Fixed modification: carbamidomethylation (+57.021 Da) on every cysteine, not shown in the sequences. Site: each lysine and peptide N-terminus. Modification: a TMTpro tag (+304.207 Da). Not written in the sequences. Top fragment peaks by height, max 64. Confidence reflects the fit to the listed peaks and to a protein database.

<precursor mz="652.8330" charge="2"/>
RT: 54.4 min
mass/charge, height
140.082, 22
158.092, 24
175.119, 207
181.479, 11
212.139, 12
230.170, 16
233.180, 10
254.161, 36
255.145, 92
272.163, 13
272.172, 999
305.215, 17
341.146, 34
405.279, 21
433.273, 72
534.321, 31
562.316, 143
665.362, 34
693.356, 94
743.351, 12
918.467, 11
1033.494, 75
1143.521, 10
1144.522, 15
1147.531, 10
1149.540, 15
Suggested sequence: QEMPQDPR
P(correct): 99%
Modifications: only the fixed ones
Share of listed intensity explained: 93%
Backbone bonds with an ion: 6 of 7
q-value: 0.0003
Protein: Small glutamine-rich tetratricopeptide repeat-containing protein alpha (Sgta, Q8BJU0)
Protein's organism: Mus musculus
Observed mass: 1303.651 Da
Stretches of unproven order: P4-Q5
Peak identities: y2 at 272.172, y1 at 175.119, b2 at 562.316, b3 at 693.356, y2-NH3 at 255.145, b6 at 1033.494, b1 at 433.273, y2-H2O at 254.161, a3 at 665.362, PQD internal at 341.146, a2 at 534.321, y1-NH3 at 158.092, a1 at 405.279, whole tag at 305.215, y6 at 743.351, b5 at 918.467

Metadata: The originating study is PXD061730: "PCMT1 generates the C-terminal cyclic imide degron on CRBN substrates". Species in the dataset: Homo sapiens and Mus musculus. Sample details: run type: fraction series; material: hippocampus; tmt channels: wild type and Crbn knockout mice (4 each); fraction: 7. enzyme=trypsin. Mass spectrometer: Orbitrap Eclipse. Fragmentation method: HCD.